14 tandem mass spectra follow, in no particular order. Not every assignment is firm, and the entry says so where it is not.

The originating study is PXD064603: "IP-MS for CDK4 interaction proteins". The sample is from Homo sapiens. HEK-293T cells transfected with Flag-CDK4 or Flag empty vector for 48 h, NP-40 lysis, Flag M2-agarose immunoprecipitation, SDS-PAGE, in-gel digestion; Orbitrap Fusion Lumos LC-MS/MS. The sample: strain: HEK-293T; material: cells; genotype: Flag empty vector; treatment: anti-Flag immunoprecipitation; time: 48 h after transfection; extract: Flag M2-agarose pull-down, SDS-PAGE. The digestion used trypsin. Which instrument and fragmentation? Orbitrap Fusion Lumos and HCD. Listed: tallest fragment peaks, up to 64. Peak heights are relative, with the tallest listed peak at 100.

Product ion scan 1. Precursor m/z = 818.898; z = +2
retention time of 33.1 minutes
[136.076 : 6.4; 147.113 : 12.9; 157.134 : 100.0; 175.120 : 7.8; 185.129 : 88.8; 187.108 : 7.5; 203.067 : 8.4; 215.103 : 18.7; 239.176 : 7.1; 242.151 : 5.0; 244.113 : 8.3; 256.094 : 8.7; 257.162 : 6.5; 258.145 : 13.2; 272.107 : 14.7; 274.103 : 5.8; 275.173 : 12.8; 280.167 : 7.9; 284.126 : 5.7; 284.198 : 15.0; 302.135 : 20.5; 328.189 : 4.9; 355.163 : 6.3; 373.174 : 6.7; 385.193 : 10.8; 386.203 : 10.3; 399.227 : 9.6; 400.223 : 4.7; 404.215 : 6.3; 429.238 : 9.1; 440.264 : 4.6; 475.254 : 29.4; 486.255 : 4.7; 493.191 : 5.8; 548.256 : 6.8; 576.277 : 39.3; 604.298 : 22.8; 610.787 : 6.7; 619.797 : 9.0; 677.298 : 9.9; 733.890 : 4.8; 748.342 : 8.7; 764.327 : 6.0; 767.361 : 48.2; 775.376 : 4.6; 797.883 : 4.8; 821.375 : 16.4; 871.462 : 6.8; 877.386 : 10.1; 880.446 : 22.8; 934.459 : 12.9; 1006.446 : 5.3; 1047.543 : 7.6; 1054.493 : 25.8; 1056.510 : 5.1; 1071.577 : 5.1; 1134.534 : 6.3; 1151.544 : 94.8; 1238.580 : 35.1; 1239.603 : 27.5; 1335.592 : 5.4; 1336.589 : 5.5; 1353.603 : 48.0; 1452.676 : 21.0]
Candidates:
- AIVDSPC(pam)IYEAEQK	0.90
Peak annotations: y1+ 147.11, y2+ 275.17, y3+ 404.22, y4+ 475.25, y5+ 604.30, y6+ 767.36, y7+ 880.45, y8+ 1054.49, y9+ 1151.54, y9++ 576.28, y10+ 1238.58, y10++ 619.80, y11+ 1353.60, y12+ 1452.68, b2+ 185.13, b3+ 284.20, b4+ 399.23, b5+ 486.26, y2-H2O+ 257.16, y2-NH3+ 258.15, y3-H2O+ 386.20, y10-H2O++ 610.79, y11-H2O+ 1335.59, y11-NH3+ 1336.59, a2+ 157.13, int VD-CO 187.11, int DS 203.07, int VD 215.10, int PC(pam)-CO 244.11, int PC(pam) 272.11, int VDS-H2O 284.13, int VDS 302.14, int IVD 328.19, int PC(pam)I 385.19, int PC(pam)IY 548.26, int PC(pam)IYE 677.30, int PC(pam)IYEA 748.34, immonium Y 136.08

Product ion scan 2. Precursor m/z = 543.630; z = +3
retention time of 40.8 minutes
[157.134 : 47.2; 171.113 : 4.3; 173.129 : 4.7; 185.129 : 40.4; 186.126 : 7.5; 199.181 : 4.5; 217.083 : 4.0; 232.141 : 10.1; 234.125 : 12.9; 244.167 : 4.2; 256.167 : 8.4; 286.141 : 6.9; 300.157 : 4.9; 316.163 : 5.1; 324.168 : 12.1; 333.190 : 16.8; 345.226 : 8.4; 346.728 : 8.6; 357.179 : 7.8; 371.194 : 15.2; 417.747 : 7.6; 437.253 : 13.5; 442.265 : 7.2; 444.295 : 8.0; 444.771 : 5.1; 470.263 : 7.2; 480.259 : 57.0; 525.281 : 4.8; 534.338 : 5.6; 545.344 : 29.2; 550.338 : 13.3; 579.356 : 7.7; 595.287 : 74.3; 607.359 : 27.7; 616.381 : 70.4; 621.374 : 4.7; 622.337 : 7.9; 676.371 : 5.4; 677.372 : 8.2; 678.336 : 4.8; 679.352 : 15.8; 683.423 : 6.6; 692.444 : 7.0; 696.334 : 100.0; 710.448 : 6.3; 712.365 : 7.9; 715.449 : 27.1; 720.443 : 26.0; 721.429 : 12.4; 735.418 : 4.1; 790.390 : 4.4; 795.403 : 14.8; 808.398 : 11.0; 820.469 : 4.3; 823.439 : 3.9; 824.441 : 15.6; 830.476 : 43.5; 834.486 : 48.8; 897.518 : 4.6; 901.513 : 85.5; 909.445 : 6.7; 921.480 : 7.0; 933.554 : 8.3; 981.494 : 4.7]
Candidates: no reliable match

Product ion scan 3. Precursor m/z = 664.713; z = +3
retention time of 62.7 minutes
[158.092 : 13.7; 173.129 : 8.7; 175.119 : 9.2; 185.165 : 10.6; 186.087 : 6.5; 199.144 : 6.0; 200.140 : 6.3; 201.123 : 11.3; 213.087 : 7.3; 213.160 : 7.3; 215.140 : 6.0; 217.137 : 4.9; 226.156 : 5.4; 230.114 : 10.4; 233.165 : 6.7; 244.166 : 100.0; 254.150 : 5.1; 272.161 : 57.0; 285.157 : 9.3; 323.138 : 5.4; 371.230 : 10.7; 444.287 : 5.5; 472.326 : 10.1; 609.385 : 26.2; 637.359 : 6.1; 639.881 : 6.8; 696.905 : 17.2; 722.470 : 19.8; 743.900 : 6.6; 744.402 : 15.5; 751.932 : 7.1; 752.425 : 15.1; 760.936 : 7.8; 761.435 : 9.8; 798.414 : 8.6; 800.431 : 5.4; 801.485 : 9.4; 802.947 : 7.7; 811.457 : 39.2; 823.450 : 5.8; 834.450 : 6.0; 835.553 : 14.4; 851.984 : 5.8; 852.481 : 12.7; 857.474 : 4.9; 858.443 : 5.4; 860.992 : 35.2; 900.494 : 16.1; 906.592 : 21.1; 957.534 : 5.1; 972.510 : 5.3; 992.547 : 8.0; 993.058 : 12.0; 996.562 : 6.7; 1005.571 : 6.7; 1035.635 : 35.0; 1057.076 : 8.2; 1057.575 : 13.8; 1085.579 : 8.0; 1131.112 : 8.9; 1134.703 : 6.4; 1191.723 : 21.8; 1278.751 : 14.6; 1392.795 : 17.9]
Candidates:
- (cam)-TLVTQNSGVEALIHAILR	0.50
- something unlisted	0.50
Peak annotations: y1+ 175.12, y4+ 472.33, y5+ 609.39, y6+ 722.47, y7+ 835.55, y8+ 906.59, y9+ 1035.64, y10+ 1134.70, y11+ 1191.72, y12+ 1278.75, y12++ 639.88, y13+ 1392.80, y13++ 696.91, y14++ 760.94, y15++ 811.46, y16++ 860.99, b2+ 272.16, b3+ 371.23, b8+ 858.44, y1-NH3+ 158.09, y14-H2O++ 751.93, y14-NH3++ 752.43, y15-NH3++ 802.95, y16-H2O++ 851.98, y16-NH3++ 852.48, b2-H2O+ 254.15, a2+ 244.17, prec++ 996.56, int VT-CO 173.13, int LV-CO 185.17, int VT 201.12, int LV 213.16, int TQ 230.11, y14++ 13C 761.44

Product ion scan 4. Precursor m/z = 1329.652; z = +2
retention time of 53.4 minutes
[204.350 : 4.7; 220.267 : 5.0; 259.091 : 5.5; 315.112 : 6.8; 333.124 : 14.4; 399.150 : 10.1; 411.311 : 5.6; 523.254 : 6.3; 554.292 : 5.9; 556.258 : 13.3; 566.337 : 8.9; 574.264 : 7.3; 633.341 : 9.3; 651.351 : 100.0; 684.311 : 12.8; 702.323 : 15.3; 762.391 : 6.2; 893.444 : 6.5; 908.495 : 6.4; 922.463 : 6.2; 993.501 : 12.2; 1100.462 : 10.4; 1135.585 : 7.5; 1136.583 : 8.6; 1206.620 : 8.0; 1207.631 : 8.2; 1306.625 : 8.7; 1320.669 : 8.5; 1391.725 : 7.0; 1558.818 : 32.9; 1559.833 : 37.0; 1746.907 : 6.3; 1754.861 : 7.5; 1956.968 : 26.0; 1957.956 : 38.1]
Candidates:
- C(pam)GTLGAQPDGEPAALAAAAAAEPPFYK	0.40
- something unlisted	0.60
Peak annotations: y4+ 554.29, y5+ 651.35, y8+ 922.46, y9+ 993.50, y11+ 1135.59, y12+ 1206.62, y16+ 1558.82, y20+ 1956.97, b3+ 333.12, b6+ 574.26, b7+ 702.32, b11+ 1100.46, y6-H2O+ 762.39, b3-H2O+ 315.11, b6-H2O+ 556.26, b7-H2O+ 684.31, int PDGE 399.15, y11+ 13C 1136.58, y12+ 13C 1207.63, y16+ 13C 1559.83, y20+ 13C 1957.96

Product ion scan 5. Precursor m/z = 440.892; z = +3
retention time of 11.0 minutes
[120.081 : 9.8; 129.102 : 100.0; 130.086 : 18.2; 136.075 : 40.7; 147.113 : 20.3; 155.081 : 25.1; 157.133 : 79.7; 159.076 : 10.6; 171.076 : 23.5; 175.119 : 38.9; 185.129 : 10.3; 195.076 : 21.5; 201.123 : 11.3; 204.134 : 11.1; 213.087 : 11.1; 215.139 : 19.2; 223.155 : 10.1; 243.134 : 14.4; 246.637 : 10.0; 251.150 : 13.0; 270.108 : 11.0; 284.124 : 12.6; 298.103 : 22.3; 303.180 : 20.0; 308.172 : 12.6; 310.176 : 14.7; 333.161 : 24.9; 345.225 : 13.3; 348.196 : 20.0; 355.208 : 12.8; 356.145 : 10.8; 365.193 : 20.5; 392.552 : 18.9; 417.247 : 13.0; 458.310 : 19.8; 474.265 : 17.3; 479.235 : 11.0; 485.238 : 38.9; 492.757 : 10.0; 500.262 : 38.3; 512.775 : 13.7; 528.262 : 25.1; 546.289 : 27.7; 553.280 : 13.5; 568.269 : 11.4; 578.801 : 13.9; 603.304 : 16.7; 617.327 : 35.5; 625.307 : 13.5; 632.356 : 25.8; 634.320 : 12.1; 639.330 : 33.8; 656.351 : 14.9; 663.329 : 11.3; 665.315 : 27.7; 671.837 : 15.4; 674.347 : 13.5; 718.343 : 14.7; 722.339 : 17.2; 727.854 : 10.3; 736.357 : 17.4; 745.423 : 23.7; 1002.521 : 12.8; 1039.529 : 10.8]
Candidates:
- H(cam)LGYKPEEYK	0.50
- (cam)-HLGYKPEEYK	0.20
- something unlisted	0.30
The peaks do not settle the modification site.
Peak annotations, assuming the first: y1+ 147.11, y2+ 310.18, y5+ 665.32, y5++ 333.16, b2+ 308.17, b3+ 365.19, b4+ 528.26, b5+ 656.35, y1-H2O+ 129.10, y1-NH3+ 130.09, b5-NH3+ 639.33, a4+ 500.26, int PEE 356.15, immonium Y 136.08

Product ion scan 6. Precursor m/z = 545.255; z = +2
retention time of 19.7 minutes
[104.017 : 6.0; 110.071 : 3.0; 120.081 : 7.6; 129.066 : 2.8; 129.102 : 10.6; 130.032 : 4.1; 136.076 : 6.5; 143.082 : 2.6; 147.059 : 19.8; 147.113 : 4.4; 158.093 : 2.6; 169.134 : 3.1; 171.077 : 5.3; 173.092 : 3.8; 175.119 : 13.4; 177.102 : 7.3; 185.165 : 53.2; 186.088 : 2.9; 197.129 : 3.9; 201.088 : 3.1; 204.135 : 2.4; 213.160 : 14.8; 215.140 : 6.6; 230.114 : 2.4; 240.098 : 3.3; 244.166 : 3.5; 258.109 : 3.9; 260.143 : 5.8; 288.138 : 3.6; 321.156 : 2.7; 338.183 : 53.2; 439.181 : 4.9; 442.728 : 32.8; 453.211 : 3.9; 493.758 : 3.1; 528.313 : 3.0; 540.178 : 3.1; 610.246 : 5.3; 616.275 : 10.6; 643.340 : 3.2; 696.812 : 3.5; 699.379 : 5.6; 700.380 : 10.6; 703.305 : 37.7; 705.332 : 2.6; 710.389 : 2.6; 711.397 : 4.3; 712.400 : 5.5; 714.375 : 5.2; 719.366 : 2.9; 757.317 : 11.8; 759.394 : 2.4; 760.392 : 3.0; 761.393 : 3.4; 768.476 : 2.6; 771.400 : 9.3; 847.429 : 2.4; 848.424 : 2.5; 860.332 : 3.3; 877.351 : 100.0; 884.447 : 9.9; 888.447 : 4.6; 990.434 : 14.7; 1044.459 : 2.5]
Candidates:
- VLC(pam)SYDYR	0.90
Peak annotations: y1+ 175.12, y2+ 338.18, y3+ 453.21, y4+ 616.28, y5+ 703.31, y6+ 877.35, y6++ 439.18, y7+ 990.43, b2+ 213.16, y1-NH3+ 158.09, y2-NH3+ 321.16, y6-NH3+ 860.33, a2+ 185.17, int LC(pam)-CO 260.14, int LC(pam) 288.14, int C(pam)SYD 540.18, immonium Y 136.08

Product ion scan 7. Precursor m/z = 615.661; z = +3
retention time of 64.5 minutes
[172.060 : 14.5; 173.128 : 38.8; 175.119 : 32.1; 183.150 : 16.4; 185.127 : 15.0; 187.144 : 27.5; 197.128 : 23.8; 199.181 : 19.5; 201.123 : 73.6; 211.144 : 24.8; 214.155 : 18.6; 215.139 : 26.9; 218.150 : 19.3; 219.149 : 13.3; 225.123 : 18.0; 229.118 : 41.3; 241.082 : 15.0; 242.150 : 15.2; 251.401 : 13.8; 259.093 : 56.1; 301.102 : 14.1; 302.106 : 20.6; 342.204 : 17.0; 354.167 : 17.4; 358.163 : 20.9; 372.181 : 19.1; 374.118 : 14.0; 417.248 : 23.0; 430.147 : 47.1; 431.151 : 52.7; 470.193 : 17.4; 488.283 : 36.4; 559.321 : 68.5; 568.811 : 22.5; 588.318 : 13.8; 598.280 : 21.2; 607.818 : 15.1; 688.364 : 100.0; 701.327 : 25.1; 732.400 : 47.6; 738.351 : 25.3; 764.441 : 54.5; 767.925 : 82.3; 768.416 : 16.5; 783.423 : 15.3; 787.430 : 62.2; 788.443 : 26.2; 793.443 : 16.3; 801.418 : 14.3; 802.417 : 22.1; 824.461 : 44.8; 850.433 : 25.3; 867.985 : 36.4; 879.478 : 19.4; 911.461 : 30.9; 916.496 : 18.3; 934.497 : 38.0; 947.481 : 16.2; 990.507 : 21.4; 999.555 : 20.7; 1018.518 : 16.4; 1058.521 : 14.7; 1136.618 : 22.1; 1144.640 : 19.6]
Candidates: no confident match

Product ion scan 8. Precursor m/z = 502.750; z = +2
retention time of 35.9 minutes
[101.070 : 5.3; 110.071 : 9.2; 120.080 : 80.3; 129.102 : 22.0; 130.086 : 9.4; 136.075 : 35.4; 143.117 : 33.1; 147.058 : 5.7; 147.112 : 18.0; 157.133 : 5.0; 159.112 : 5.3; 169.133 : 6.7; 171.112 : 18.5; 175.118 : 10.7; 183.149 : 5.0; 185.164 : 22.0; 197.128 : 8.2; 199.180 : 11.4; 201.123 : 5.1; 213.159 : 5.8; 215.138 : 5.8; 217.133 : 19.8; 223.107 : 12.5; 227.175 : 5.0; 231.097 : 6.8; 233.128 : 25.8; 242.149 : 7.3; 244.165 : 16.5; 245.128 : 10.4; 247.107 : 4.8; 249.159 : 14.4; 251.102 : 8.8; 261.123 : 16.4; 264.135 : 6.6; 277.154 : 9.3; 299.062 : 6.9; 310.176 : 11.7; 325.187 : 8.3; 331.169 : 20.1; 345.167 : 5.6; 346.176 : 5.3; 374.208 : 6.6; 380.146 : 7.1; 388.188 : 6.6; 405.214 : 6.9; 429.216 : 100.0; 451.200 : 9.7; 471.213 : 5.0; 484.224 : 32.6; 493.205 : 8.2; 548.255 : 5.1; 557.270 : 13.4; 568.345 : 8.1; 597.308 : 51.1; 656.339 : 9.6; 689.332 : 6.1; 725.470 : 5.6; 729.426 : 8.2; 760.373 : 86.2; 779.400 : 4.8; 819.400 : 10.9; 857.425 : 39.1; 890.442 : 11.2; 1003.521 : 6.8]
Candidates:
- FPYLC(pam)YK	0.90
Peak annotations: y1+ 147.11, y2+ 310.18, y3+ 484.22, y4+ 597.31, y5+ 760.37, y6+ 857.43, y6++ 429.22, b2+ 245.13, y1-H2O+ 129.10, y1-NH3+ 130.09, a2+ 217.13, int PY-CO 233.13, int YL-CO 249.16, int PY 261.12, int YL 277.15, int PYL 374.21, int YLC(pam) 451.20, int PYLC(pam) 548.26, immonium F 120.08, immonium Y 136.08

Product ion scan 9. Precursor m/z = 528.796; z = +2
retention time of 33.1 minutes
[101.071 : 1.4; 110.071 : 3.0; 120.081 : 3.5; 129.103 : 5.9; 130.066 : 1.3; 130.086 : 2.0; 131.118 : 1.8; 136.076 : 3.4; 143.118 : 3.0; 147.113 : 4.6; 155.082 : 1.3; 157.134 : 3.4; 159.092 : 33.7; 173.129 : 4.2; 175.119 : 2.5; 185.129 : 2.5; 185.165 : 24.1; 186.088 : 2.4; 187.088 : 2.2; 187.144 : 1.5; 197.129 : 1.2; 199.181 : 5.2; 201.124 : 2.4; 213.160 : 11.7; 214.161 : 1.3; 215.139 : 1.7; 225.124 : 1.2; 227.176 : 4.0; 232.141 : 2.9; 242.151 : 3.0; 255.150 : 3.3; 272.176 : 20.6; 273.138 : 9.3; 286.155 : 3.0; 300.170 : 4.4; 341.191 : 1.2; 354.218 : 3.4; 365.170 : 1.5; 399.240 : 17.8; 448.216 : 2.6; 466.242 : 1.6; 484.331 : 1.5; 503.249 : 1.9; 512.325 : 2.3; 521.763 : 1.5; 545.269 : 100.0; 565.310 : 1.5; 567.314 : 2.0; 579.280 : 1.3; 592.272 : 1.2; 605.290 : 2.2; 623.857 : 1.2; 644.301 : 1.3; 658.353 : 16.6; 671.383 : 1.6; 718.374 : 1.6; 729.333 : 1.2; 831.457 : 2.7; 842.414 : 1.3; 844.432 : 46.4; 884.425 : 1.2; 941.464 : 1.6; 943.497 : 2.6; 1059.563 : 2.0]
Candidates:
- LVWIPSE(cam)R	0.70
- something unlisted	0.30
Peak annotations: y1+ 175.12, y3+ 448.22, y4+ 545.27, y4++ 273.14, y5+ 658.35, y6+ 844.43, y7+ 943.50, b2+ 213.16, b3+ 399.24, b4+ 512.33, a2+ 185.17, a4+ 484.33, int WI-CO 272.18, int VW 286.16, int WI 300.17, immonium W 159.09, b2+ 13C 214.16

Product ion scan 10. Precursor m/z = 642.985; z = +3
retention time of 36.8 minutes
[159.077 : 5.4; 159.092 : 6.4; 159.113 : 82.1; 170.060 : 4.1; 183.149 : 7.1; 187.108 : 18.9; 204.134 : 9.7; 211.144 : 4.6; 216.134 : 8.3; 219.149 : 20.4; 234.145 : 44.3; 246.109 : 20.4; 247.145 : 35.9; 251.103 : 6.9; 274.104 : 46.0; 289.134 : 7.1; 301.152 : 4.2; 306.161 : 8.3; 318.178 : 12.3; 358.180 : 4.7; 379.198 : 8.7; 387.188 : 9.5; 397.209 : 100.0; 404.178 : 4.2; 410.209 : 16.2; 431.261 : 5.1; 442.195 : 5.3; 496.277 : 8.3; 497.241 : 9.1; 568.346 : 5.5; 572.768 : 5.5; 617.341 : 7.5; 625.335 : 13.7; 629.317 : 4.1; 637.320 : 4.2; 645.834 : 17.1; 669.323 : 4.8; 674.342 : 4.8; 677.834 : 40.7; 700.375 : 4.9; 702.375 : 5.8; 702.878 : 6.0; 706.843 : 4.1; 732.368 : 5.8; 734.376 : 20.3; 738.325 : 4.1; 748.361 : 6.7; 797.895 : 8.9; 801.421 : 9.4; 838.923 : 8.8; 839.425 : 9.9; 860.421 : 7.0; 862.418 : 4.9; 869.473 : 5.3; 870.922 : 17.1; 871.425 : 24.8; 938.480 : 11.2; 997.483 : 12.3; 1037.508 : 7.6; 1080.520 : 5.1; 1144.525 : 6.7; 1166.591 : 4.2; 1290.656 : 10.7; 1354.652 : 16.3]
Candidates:
- SVSE(cam)LPIM(ox)HQDWLNGK	0.70
- something unlisted	0.30
Peak annotations: y2+ 204.13, y3+ 318.18, y4+ 431.26, y4++ 216.13, y5+ 617.34, y6+ 732.37, y7+ 860.42, y8+ 997.48, y9+ 1144.53, y9++ 572.77, y11+ 1354.65, y11++ 677.83, y12++ 734.38, y14++ 870.92, b2+ 187.11, y3-NH3+ 301.15, y9-CH4SO+ 1080.52, y11-CH4SO+ 1290.66, y11-CH4SO++ 645.83, y11-NH3++ 669.32, y12-CH4SO++ 702.38, y14-CH4SO++ 838.92, b4-H2O+ 442.20, a2+ 159.11, int PIM(ox) 358.18, int E(cam)LP-H2O 379.20, int SE(cam)L 387.19, int E(cam)LP 397.21, int PIM(ox)HQD 738.33, immonium W 159.09, y12-CH4SO++ 13C 702.88, y14-CH4SO++ 13C 839.43, y14++ 13C 871.43

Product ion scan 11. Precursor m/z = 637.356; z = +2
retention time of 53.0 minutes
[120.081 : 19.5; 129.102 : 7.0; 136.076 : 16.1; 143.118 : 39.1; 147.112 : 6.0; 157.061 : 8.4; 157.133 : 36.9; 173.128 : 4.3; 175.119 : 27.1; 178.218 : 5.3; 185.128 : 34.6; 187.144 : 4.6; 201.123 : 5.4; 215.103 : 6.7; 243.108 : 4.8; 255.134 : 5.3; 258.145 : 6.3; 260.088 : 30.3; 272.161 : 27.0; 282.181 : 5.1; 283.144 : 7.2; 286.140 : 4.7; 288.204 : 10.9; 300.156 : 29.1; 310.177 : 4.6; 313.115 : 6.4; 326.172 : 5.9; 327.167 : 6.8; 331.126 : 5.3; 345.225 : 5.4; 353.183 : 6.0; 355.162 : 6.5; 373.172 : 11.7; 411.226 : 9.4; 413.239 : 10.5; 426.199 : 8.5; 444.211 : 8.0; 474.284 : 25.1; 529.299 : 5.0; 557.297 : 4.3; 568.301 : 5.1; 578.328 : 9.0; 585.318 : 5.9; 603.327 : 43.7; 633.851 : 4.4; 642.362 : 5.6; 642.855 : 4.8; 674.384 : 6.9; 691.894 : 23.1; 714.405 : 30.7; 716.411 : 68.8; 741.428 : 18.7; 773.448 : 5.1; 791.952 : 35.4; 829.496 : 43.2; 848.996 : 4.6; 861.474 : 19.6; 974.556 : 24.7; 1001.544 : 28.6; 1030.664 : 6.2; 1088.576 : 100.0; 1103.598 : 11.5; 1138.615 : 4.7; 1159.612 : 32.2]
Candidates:
- (cam)-LELFPVELEK	0.70
- LE(cam)LFPVELEK	0.10
- something unlisted	0.20
The peaks do not settle the modification site.
Peak annotations, assuming the first: y1+ 147.11, y6+ 714.41, y7+ 861.47, y8+ 974.56, y9+ 1103.60, b2+ 300.16, b3+ 413.24, y1-H2O+ 129.10, y2-H2O+ 258.15, a1+ 143.12, a2+ 272.16, int PVE 326.17, int PVELE 568.30, immonium F 120.08

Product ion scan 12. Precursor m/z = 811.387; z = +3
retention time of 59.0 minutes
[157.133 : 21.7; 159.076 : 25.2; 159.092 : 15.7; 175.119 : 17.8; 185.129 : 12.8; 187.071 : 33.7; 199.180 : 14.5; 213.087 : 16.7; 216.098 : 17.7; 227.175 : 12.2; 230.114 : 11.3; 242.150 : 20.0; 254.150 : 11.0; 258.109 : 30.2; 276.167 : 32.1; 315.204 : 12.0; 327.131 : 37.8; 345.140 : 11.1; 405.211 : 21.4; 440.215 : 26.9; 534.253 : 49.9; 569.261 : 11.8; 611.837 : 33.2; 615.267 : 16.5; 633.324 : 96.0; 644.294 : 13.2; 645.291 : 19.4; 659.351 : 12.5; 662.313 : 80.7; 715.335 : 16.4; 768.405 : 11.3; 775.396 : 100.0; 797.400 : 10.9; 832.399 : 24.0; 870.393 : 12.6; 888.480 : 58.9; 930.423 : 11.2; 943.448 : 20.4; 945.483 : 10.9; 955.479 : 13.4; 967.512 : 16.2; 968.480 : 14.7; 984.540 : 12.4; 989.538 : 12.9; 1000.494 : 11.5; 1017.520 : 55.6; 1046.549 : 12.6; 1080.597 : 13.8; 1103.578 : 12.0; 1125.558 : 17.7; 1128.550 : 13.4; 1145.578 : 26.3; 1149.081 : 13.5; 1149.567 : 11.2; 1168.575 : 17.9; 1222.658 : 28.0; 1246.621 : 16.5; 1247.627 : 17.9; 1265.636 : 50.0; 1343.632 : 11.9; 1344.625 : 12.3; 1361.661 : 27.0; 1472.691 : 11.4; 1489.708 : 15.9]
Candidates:
- DAASLES(fo)QLQDTQELLQEETR	0.85
- something unlisted	0.15
Peak annotations: y1+ 175.12, y2+ 276.17, y3+ 405.21, y4+ 534.25, y5+ 662.31, y6+ 775.40, y7+ 888.48, y8+ 1017.52, y9+ 1145.58, y10+ 1246.62, y11+ 1361.66, y12+ 1489.71, b2+ 187.07, b3+ 258.11, b4+ 345.14, b9+ 943.45, y5-H2O+ 644.29, y5-NH3+ 645.29, y8-NH3+ 1000.49, y9-NH3+ 1128.55, y11-H2O+ 1343.63, y11-NH3+ 1344.63, y12-NH3+ 1472.69, b4-H2O+ 327.13, b5-H2O+ 440.22, b6-H2O+ 569.26, a2+ 159.08, a3+ 230.11, int LL-CO 199.18, int LL 227.18, int QL 242.15, y10+ 13C 1247.63

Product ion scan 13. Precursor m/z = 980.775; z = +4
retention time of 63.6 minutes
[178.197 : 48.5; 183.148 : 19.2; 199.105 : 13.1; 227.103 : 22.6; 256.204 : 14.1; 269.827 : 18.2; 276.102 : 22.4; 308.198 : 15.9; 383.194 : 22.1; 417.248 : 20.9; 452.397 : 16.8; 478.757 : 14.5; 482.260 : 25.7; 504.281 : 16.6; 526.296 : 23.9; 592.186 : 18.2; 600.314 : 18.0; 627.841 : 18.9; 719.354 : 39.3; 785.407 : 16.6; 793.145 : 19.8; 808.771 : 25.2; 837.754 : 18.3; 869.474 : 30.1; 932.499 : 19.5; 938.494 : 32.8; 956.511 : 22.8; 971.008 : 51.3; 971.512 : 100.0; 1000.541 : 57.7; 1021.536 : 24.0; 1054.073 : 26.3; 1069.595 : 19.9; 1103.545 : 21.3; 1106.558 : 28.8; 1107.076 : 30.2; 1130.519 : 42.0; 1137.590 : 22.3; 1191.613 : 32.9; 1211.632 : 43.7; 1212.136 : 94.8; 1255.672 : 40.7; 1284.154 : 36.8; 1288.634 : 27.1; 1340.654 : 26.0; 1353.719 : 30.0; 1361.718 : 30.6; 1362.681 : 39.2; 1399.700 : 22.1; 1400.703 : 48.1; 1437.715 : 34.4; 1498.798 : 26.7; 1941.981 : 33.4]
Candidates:
- KGPTDSLGISIAGGVGSPLGDVPIFIAMMHPTGVAAQTQK at M+1	0.90
Peak annotations: y4+ 504.28, y10+ 1000.54, y11+ 1137.59, y13+ 1399.70, y18++ 971.01, y21++ 1106.56, y23++ 1211.63, y27++ 1361.72, b9+ 869.47, b10+ 956.51, b10++ 478.76, b11+ 1069.60, b14++ 627.84, b15+ 1353.72, y8-NH3+ 785.41, b10-H2O+ 938.49, b11-H2O++ 526.30, int PLGD 383.19, int PLGDV 482.26, y18++ 13C 971.51, y23++ 13C 1212.14, y13+ 13C 1400.70

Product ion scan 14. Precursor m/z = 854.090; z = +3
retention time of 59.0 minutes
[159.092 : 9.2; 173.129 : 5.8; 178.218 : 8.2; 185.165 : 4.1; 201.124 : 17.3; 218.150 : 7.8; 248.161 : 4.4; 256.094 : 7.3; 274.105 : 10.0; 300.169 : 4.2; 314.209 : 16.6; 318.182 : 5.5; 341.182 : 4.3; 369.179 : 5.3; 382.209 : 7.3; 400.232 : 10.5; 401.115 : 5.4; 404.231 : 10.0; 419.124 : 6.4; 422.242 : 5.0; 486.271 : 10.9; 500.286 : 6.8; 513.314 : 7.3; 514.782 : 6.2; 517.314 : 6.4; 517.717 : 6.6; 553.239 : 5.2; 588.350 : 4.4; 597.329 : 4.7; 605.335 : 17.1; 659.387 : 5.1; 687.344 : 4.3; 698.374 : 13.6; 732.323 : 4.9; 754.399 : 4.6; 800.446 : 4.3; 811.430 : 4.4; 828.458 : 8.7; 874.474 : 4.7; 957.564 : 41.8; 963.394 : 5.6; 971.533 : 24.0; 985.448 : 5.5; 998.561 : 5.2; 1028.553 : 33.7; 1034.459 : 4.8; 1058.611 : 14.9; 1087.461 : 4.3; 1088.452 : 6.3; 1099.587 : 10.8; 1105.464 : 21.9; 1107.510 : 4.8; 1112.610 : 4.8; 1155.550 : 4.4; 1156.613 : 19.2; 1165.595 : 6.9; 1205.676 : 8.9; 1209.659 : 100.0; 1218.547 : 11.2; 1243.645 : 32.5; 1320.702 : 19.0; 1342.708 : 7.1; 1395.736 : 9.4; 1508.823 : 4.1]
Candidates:
- EDC(pam)PGLNYAALVSGAGPSQAALWAK	0.70
- something unlisted	0.30
Peak annotations: y2+ 218.15, y3+ 404.23, y4+ 517.31, y5+ 588.35, y6+ 659.39, y8+ 874.47, y9+ 971.53, y9++ 486.27, y10+ 1028.55, y10++ 514.78, y11+ 1099.59, y12+ 1156.61, y13+ 1243.65, y14+ 1342.71, b3+ 419.12, b8+ 963.39, b10+ 1105.46, b11+ 1218.55, y2-NH3+ 201.12, y4-NH3+ 500.29, y16-H2O+ 1508.82, b3-H2O+ 401.12, b10-H2O+ 1087.46, int LW 300.17, int PGLN 382.21, immonium W 159.09